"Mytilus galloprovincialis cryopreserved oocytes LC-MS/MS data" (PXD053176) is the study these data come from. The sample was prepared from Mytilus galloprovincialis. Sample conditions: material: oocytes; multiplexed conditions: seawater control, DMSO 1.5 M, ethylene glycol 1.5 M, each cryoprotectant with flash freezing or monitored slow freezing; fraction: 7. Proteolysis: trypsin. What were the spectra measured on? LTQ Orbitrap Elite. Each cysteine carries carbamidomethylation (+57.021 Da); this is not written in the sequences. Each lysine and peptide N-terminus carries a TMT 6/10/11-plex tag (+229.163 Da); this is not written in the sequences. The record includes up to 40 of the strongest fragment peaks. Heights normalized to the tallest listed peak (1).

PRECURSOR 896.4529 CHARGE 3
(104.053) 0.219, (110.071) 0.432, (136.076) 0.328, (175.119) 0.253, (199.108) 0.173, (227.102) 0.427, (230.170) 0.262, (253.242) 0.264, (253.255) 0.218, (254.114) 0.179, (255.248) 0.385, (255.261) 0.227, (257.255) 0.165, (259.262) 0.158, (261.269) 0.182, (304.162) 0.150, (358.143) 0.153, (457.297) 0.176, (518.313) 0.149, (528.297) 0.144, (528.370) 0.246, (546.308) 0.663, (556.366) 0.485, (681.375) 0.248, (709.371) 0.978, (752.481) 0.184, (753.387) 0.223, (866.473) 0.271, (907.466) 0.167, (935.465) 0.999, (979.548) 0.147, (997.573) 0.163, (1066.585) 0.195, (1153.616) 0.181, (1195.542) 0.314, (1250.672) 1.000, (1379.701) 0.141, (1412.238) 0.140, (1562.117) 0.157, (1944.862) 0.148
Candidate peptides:
* GTGTYPEMEIEPSSLLSLSYQR (confidence 99%)
Mods: only the fixed ones; Molecular formula: C115[13C]4H188N27[15N]O40S; Calculated monoisotopic mass: 2686.3363 Da; Mass error: +0.2 ppm; Intensity explained: 65%; Cleavages seen: 12 of 21; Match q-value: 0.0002; Protein match: Vitellogenin (MGAL_10B083961, A0A8B6F3S5); Position in protein: 1277-1298; Taxon: Mytilus galloprovincialis; Order taken from the database: G1-T4, P6-E7, M8-E9, S17-Q21
Explained peaks: y1+ 175.12, y6+ 753.39, y7+ 866.47, y8+ 979.55, y9+ 1066.59, y10+ 1153.62, y11+ 1250.67, y12+ 1379.70, b4+ 546.31, b5+ 709.37, b7+ 935.47, b9+ 1195.54, b4-H2O+ 528.30, a4+ 518.31, a5+ 681.38, a7+ 907.47, internal PE-CO 199.11, internal PE 227.10, internal PEM 358.14, immonium M 104.05, immonium Y 136.08, tag ion 230.17